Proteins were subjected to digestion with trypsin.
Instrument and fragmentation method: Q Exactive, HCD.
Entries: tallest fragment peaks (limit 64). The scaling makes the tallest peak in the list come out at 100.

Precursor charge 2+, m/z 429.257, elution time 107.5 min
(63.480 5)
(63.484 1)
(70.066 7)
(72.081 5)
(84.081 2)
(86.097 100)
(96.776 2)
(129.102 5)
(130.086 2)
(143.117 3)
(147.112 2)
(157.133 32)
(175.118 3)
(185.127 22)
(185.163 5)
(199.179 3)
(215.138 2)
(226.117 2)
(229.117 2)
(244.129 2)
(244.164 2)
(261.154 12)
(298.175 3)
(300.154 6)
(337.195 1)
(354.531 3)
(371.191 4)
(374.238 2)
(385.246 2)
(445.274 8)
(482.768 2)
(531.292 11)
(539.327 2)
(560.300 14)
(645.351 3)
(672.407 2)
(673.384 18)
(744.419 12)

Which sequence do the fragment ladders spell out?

Taking the precursor at m/z 429.257 with its charge of 2+, we get a neutral mass of 856.499 Da.

The y ions, taken from the C-terminus, build up from water plus a proton (19.018):
y1 147.112: +128.094 = K
y3 374.238: +227.126 = possibly A + R, or L/I + N, or Q + V
y4 445.274: +71.036 = A
y5 560.300: +115.026 = D
y6 673.384: +113.084 = L/I
y7 744.419: +71.035 = A
Subtract the last y ion from the whole peptide (MH+): 113.09 = L/I

What the steps support is LALDA<227.126>K; they leave the rest open. I and L are not distinguished.

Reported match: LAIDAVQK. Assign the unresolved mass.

The gap of 227.126 is VQ, calculated 227.127.
The peptide's calculated mass is 856.502 Da.

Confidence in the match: 99%
What each peak is: 72.081 [imm. V] | 84.081 [imm. K-NH3] | 86.097 [imm. L/I] | 129.102 [y1-H2O] | 130.086 [y1-NH3] | 147.112 [y1] | 157.133 [a2] | 185.127 [b2] | 229.117 [int. ID] | 300.154 [int. AID] | 337.195 [y6^2+] | 371.191 [int. AIDA] | 374.238 [y3] | 445.274 [y4] | 560.300 [y5] | 673.384 [y6] | 744.419 [y7]